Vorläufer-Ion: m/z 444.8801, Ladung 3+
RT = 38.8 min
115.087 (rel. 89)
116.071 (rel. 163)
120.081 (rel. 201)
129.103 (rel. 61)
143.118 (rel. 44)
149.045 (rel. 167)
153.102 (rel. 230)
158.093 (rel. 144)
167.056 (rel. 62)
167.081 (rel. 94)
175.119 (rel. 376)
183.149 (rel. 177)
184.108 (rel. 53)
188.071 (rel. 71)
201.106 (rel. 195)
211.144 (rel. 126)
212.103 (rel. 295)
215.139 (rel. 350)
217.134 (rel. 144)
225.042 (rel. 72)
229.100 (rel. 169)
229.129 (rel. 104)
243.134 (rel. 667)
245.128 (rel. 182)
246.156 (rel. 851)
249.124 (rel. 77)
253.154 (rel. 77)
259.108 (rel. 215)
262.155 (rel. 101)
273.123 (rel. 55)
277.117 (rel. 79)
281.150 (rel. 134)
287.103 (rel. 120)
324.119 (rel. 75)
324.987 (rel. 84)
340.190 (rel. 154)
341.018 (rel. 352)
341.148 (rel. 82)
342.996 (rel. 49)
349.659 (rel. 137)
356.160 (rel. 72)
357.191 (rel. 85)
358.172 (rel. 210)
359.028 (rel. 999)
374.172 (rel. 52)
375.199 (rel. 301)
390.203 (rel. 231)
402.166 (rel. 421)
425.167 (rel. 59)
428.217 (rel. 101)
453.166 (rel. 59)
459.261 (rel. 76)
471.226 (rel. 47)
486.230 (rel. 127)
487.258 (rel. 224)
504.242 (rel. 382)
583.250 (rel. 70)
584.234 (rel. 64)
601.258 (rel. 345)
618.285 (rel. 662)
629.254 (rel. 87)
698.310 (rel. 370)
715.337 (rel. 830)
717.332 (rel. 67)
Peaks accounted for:
Imm-F: 120.08
y1-NH3: 158.09
y1: 175.12
int PN-CO: 184.11
int PM-CO: 201.11
int PN: 212.10
a2: 215.14
int FP-CO: 217.13
int PM: 229.10
y2-NH3: 229.13
b2: 243.13
int FP: 245.13
y2: 246.16
int EF-CO: 249.12
int EF-H2O: 259.11
int EF: 277.12
int PNE: 341.15
y6-NH3++: 349.66
int EFP-H2O: 356.16
y3-H2O: 357.19
y6++: 358.17
int EFP: 374.17
y3: 375.20
b3: 390.20
a4: 459.26
y4-H2O: 486.23
b4: 487.26
y4: 504.24
y5-NH3: 601.26
y6-NH3: 698.31
Possible peptides:
- IEFPMPNEEAR (99%)
PTMs: none; Molecular formula: C58H89N15O19S; Source protein: 26S proteasome regulatory subunit 6A (PSMC3, P17980)

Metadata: The sample under study is from Homo sapiens. For digestion, trypsin was used. The fragmentation method was HCD.